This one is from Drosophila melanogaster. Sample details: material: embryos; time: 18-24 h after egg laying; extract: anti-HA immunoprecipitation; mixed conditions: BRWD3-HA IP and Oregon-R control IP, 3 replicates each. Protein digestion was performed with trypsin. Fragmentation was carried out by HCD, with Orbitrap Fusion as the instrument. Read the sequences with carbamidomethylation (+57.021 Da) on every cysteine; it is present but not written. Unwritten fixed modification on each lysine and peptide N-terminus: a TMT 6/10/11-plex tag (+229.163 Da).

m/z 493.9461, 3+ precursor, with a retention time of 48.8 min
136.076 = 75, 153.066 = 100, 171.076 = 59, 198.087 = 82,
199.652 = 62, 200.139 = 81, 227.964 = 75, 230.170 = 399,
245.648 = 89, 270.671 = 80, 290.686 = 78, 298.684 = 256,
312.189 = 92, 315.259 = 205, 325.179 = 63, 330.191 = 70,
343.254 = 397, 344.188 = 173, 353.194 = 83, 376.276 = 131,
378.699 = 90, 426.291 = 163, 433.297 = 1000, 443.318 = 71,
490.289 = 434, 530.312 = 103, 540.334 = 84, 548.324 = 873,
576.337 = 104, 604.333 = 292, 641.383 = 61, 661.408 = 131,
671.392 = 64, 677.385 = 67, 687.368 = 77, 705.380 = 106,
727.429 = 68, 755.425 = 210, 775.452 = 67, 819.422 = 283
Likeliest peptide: IM[Oxidation]NTNIDGK (prob. 99%)
Calculated mass: 1478.8169 Da
Precursor mass error: -0.3 ppm
Share of listed intensity explained: 74%
Order not fixed by the main ion series: none
Peaks accounted for:
230.17 → intact tag
315.26 → a1
343.25 → b1
376.28 → y1
426.29 → b2-CH4SO
433.30 → y2
490.29 → b2
530.31 → y3-H2O
540.33 → b3-CH4SO
548.32 → y3
576.34 → a3
604.33 → b3
641.38 → b4-CH4SO
661.41 → y4
677.39 → a4
687.37 → b4-H2O
705.38 → b4
755.43 → b5-CH4SO
775.45 → y5
819.42 → b5